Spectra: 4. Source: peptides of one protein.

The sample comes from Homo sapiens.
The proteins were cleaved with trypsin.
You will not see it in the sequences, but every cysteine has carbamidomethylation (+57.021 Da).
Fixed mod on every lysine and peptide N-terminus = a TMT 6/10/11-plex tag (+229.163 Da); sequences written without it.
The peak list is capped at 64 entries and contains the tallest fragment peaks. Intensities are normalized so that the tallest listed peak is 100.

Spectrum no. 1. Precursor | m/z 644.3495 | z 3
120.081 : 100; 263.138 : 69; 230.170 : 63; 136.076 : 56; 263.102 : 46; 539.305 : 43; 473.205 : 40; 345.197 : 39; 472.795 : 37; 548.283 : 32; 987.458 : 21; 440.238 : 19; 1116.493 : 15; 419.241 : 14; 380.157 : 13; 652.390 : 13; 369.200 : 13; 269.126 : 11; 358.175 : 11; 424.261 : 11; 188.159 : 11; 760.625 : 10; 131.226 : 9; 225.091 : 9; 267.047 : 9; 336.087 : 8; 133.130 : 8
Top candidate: DKLEYFEERPF
Probability correct: 0.99
Matched peaks:
| m/z | ion |
|---|---|
| 263.138 | y2 |
| 419.241 | y3 |
| 548.283 | y4 |
| 987.458 | y7 |
| 1116.493 | y8 |
| 345.197 | b1 |
| 472.795 | b4++ |
| 120.081 | Imm-F |
| 136.076 | Imm-Y |
| 230.170 | tag ion |

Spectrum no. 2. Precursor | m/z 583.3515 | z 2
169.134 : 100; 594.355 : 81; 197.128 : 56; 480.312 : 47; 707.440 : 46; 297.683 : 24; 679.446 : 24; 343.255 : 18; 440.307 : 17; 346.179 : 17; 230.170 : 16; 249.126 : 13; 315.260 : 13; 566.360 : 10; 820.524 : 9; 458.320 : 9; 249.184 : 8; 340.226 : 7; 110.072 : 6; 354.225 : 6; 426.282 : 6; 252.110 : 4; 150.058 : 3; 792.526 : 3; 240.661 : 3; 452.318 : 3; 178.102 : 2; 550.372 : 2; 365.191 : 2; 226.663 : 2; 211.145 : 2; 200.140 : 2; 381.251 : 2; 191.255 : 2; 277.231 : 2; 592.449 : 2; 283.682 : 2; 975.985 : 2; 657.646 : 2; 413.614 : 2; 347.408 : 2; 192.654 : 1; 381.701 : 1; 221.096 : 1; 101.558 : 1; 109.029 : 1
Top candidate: IHNLIPVM
Probability correct: 0.99
Matched peaks:
| m/z | ion |
|---|---|
| 150.058 | y1 |
| 249.126 | y2 |
| 346.179 | y3 |
| 343.255 | b1 |
| 480.312 | b2 |
| 594.355 | b3 |
| 707.440 | b4 |
| 354.225 | b4++ |
| 820.524 | b5 |
| 315.260 | a1 |
| 452.318 | a2 |
| 566.360 | a3 |
| 679.446 | a4 |
| 792.526 | a5 |
| 169.134 | int(PV-CO) |
| 197.128 | int(PV) |
| 211.145 | int(IP) |
| 252.110 | int(HN) |
| 365.191 | int(HNL) |
| 110.072 | Imm-H |
| 230.170 | tag ion |

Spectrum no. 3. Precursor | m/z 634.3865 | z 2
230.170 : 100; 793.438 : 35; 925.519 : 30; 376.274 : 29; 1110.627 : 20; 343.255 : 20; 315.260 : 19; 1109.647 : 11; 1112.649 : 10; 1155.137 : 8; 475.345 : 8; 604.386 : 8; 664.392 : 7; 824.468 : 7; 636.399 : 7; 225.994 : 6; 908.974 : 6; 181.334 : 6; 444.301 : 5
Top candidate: LTGYEVK
Probability correct: 0.99
Matched peaks:
| m/z | ion |
|---|---|
| 376.274 | y1 |
| 475.345 | y2 |
| 604.386 | y3 |
| 824.468 | y5 |
| 925.519 | y6 |
| 343.255 | b1 |
| 444.301 | b2 |
| 664.392 | b4 |
| 793.438 | b5 |
| 315.260 | a1 |
| 230.170 | tag ion |

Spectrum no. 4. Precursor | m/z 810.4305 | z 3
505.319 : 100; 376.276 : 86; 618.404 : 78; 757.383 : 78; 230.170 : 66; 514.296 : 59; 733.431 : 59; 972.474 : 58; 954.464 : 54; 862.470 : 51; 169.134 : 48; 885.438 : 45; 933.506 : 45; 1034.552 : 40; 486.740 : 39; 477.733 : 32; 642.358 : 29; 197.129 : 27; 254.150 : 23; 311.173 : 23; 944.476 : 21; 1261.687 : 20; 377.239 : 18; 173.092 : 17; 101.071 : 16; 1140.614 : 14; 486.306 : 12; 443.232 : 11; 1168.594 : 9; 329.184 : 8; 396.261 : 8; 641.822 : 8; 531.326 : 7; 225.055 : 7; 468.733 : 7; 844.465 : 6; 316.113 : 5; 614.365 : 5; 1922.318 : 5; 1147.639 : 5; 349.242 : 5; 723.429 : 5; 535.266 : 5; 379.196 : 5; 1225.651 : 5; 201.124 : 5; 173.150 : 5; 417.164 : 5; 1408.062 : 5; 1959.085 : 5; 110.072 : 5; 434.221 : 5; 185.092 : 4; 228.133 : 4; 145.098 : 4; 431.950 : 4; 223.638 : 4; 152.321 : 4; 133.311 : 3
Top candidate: FHQDQSPVGGLTAEDIEK
Probability correct: 0.99
Matched peaks:
| m/z | ion |
|---|---|
| 376.276 | y1 |
| 505.319 | y2 |
| 618.404 | y3 |
| 733.431 | y4 |
| 862.470 | y5 |
| 933.506 | y6 |
| 1034.552 | y7 |
| 1147.639 | y8 |
| 1261.687 | y10 |
| 377.239 | b1 |
| 514.296 | b2 |
| 642.358 | b3 |
| 757.383 | b4 |
| 379.196 | b4++ |
| 885.438 | b5 |
| 972.474 | b6 |
| 486.740 | b6++ |
| 535.266 | b7++ |
| 1168.594 | b8 |
| 641.822 | b10++ |
| 844.465 | y5-H2O |
| 434.221 | b5-H2O++ |
| 954.464 | b6-H2O |
| 477.733 | b6-H2O++ |
| 349.242 | a1 |
| 486.306 | a2 |
| 614.365 | a3 |
| 944.476 | a6 |
| 145.098 | int(TA-CO) |
| 169.134 | int(PV-CO) |
| 173.092 | int(TA) |
| 185.092 | int(SP) |
| 197.129 | int(PV) |
| 228.133 | int(GGL) |
| 254.150 | int(PVG) |
| 311.173 | int(PVGG) |
| 316.113 | int(AED) |
| 329.184 | int(GGLT) |
| 417.164 | int(TAED) |
| 101.071 | Imm-Q |
| 110.072 | Imm-H |
| 230.170 | tag ion |

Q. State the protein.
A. Atypical kinase COQ8A, mitochondrial (COQ8A, Q8NI60).

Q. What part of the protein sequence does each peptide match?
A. FHQDQSPVGGLTAEDIEK (163-180), DKLEYFEERPF (326-336), LTGYEVK (547-553), IHNLIPVM (587-594).

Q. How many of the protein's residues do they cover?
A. 7% coverage, from 44 of 647 residues.